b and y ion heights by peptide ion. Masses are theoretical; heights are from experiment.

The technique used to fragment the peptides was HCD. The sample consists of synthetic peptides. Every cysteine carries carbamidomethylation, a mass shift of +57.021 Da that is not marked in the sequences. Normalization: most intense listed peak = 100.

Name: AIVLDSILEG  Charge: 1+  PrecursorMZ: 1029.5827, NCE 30
185.13,50 (b2)
284.20,100 (b3)
397.28,37 (b4)
512.31,31 (b5)
599.34,66 (b6)
712.42,22 (b7)

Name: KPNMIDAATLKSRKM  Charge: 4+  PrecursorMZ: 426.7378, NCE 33
150.06,10 (y1)
226.15,17 (b2)
278.15,3 (y2)
325.19,9 (y5++)
340.20,39 (b3)
381.74,9 (y6++)
432.26,31 (y7++)
434.25,4 (y3)
467.78,38 (y8++)
471.24,88 (b4)
503.30,38 (y9++)
521.29,35 (y4)
560.81,100 (y10++)
584.32,8 (b5)
617.35,9 (y11++)
649.38,47 (y5)
699.35,10 (b6)
762.47,26 (y6)
770.39,3 (b7)
863.51,18 (y7)
934.55,8 (y8)

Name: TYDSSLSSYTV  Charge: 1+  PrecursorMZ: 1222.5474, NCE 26
467.18,41 (b4)
667.29,100 (b6)
754.33,93 (b7)
841.36,79 (b8)
1004.42,49 (b9)
1105.47,76 (b10)

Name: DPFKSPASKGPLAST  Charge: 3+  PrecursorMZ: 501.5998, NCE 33
120.07,100 (y1)
207.10,52 (y2)
213.09,26 (b2)
336.67,9 (b6++)
360.16,25 (b3)
372.19,5 (b7++)
479.75,3 (b9++)
488.25,24 (b4)
508.26,5 (b10++)
545.29,2 (y6)
556.79,2 (b11++)
572.32,3 (y12++)
575.28,33 (b5)
613.33,13 (b12++)
648.85,19 (b13++)
673.39,2 (y7)
692.37,6 (b14++)
743.37,14 (b7)
760.42,9 (y8)
830.40,9 (b8)
928.51,2 (y10)
1015.54,4 (y11)

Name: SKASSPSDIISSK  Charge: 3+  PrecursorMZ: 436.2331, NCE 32
147.11,39 (y1)
216.13,28 (b2)
217.63,3 (y4++)
234.14,44 (y2)
279.65,6 (b6++)
287.17,8 (b3)
321.18,100 (y3)
374.20,13 (b4)
423.73,12 (y8++)
434.26,88 (y4)
461.24,50 (b5)
547.34,28 (y5)
662.37,44 (y6)
749.40,32 (y7)
760.35,41 (b8)
873.43,8 (b9)

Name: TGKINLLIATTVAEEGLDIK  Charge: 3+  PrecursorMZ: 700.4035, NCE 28
147.11,12 (y1)
159.08,2 (b2)
260.20,17 (y2)
287.17,4 (b3)
370.74,10 (b7++)
375.22,15 (y3)
400.26,4 (b4)
427.28,18 (b8++)
462.80,14 (b9++)
487.26,2 (y9++)
488.31,3 (y4)
513.32,6 (b10++)
514.30,4 (b5)
537.79,1 (y10++)
545.33,20 (y5)
627.38,26 (b6)
674.37,19 (y6)
740.47,42 (b7)
803.41,35 (y7)
853.55,25 (b8)
874.45,100 (y8)
924.59,19 (b9)
973.52,37 (y9)
1025.64,4 (b10)
1074.57,20 (y10)
1175.62,14 (y11)
1246.65,10 (y12)

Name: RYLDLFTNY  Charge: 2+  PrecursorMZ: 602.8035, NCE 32
182.08,35 (y1)
296.12,28 (y2)
320.17,3 (b2)
397.17,7 (y3)
404.72,1 (b6++)
433.26,8 (b3)
455.25,11 (b7++)
548.28,88 (b4)
661.37,100 (b5)
808.44,61 (b6)
909.48,20 (b7)
1023.53,20 (b8)

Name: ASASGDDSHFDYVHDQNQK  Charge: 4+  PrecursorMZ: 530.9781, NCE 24
159.08,32 (b2)
230.11,1 (b3)
317.15,2 (b4)
385.18,5 (y6++)
506.56,5 (y12+++)
516.25,5 (y8++)
517.27,1 (y4)
544.91,2 (y13+++)
583.25,2 (y14+++)
602.26,27 (y15+++)
631.27,83 (y16+++)
647.30,3 (y10++)
654.95,100 (y17+++)
683.96,28 (y18+++)
715.83,1 (y11++)
759.34,2 (y12++)
769.36,2 (y6)
816.86,2 (y13++)
874.37,1 (y14++)
902.88,6 (y15++)
946.40,5 (y16++)

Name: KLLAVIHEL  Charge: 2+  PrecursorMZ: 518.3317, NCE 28
132.10,2 (y1)
242.19,20 (b2)
261.14,7 (y2)
355.27,14 (b3)
388.26,40 (b7++)
398.20,55 (y3)
426.31,7 (b4)
452.78,65 (b8++)
511.29,28 (y4)
525.38,14 (b5)
610.36,17 (y5)
638.46,26 (b6)
681.39,44 (y6)
775.52,30 (b7)
794.48,100 (y7)
907.56,52 (y8)

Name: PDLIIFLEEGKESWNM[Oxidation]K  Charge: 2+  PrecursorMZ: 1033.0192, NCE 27
213.09,12 (b2)
326.17,87 (b3)
408.19,14 (y3)
439.26,100 (b4)
552.34,49 (b5)
594.27,15 (y4)
681.30,21 (y5)
699.41,60 (b6)
810.35,20 (y6)
812.49,15 (b7)
813.90,17 (y13++)
926.98,20 (y15++)
941.53,25 (b8)
995.46,44 (y8)
1070.58,14 (b9)
1124.50,27 (y9)
1253.55,29 (y10)
1366.63,58 (y11)
1384.74,17 (b12)
1471.77,16 (b13)
1513.70,77 (y12)
1626.78,40 (y13)

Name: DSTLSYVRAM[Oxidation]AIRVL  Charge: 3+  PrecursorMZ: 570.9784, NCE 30
132.10,5 (y1)
203.07,6 (b2)
304.11,5 (b3)
473.29,5 (y8++)
522.82,12 (y9++)
571.39,3 (y5)
604.35,22 (y10++)
647.87,100 (y11++)
704.41,35 (y12++)
754.93,15 (y13++)
789.47,1 (y7)